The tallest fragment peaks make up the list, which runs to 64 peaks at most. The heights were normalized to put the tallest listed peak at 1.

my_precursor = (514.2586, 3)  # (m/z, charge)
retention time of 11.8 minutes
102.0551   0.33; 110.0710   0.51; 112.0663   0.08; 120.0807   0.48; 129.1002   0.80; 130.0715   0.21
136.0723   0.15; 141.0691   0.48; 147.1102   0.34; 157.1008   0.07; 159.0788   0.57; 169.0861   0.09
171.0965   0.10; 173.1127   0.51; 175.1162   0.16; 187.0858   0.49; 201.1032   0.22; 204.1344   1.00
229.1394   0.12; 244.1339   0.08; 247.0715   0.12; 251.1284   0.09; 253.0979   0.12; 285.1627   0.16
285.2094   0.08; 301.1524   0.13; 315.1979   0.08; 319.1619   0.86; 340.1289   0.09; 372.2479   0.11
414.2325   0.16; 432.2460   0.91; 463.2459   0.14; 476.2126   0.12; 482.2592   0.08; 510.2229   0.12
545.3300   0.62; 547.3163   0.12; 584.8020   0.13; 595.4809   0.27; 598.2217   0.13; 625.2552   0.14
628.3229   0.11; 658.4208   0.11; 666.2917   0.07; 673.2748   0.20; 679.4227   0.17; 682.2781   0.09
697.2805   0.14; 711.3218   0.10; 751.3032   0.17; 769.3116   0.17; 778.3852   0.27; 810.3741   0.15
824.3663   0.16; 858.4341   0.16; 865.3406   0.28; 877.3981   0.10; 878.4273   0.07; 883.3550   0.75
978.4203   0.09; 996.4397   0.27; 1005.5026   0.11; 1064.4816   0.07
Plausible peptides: {"GEVSHDGSNLIIN[Deamidated]GK": "99%"}
PTMs: deamidation on N13
Theoretical neutral mass: 1539.7529 Da
Matched intensity: 47%
Observed mass: 1539.754 Da
Order not shown by the fragments: G1-V3, H5-D6, G14-K15
Peak identities: E immonium 102.0551; H immonium 110.0710; a2+ 159.0788; y2+ 204.1344; y3-H2O+ 301.1524; y3+ 319.1619; y4-H2O+ 414.2325; y4+ 432.2460; y5+ 545.3300; y11++ 584.8020; b6+ 625.2552; y12++ 628.3229; b7+ 682.2781; b8-H2O+ 751.3032; b8+ 769.3116; b9-H2O+ 865.3406; b9+ 883.3550; b10-H2O+ 978.4203; b10+ 996.4397

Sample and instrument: The digestion used trypsin.